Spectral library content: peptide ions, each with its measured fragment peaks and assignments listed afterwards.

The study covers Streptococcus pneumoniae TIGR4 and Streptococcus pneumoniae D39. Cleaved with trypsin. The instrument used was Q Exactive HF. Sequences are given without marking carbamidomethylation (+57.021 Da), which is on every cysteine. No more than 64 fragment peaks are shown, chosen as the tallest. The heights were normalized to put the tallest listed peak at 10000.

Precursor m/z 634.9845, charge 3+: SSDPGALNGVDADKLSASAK
[147.093, 4148] [155.080, 4700] [157.061, 5425] [b2-H2O]
[166.054, 2422] [175.102, 4116] [211.108, 1827]
[213.088, 1515] [217.095, 1356] [218.150, 1376] [y2]
[220.923, 2964] [226.118, 8838] [internal-PGA] [228.136, 5376]
[235.108, 8120] [245.081, 1829] [262.123, 1504]
[263.105, 2678] [270.106, 1387] [internal-DPG] [272.088, 3203] [b3-H2O]
[290.092, 1305] [b3] [305.178, 1991] [y3] [311.207, 2404]
[339.202, 2000] [internal-PGAL] [378.134, 1913] [390.184, 1710]
[404.187, 1416] [407.233, 1638] [414.211, 3484]
[463.249, 4714] [y5] [465.247, 1873] [493.239, 1588]
[503.257, 1659] [y10++] [538.629, 1755] [560.278, 5576]
[571.248, 2529] [576.332, 2773] [y6] [581.313, 2432] [y12++]
[611.769, 2881] [620.288, 6069] [620.774, 5479]
[626.286, 1434] [626.782, 1730] [638.319, 2188] [y13++]
[638.831, 1570] [673.352, 1838] [674.352, 1908]
[694.871, 1360] [y14++] [704.417, 2642] [y7] [724.342, 1597]
[750.370, 1427] [y16-NH3++] [758.929, 1666] [759.381, 2137]
[760.400, 2369] [761.395, 3647] [807.419, 2318] [y17++]
[807.924, 3655] [y17++ 13C] [819.450, 1526] [y8] [890.468, 5161] [y9]
[891.489, 1851] [1005.500, 10000] [y10] [1104.571, 1406] [y11]
[1161.601, 2297] [y12] [1231.607, 2498] [1275.633, 2218] [y13]
[1276.673, 1381]
Assignment confidence: very strong